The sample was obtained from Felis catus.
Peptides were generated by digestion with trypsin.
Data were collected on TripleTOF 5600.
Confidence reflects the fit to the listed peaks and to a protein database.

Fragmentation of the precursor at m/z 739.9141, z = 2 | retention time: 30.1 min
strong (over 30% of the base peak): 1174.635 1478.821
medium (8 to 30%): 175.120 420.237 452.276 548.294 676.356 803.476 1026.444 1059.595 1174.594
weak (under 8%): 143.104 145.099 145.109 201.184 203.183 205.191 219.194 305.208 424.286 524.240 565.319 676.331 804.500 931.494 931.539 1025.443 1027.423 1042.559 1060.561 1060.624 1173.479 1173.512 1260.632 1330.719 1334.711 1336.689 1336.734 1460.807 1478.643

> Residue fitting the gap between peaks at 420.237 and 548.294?
For a gap of 128.057, the match is glutamine (Q), with residue mass 128.059.

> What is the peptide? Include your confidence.
  [+304.2054]-DQQPGTFLLR: 99%

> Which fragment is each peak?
[(175.120, "y1"), (420.237, "b1"), (548.294, "b2"), (676.356, "b3"), (803.476, "y7"), (931.494, "b6"), (931.539, "y8"), (1042.559, "y9-NH3"), (1059.595, "y9"), (1174.594, "b8-NH3"), (1478.821, "p")]

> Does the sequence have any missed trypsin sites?
None present.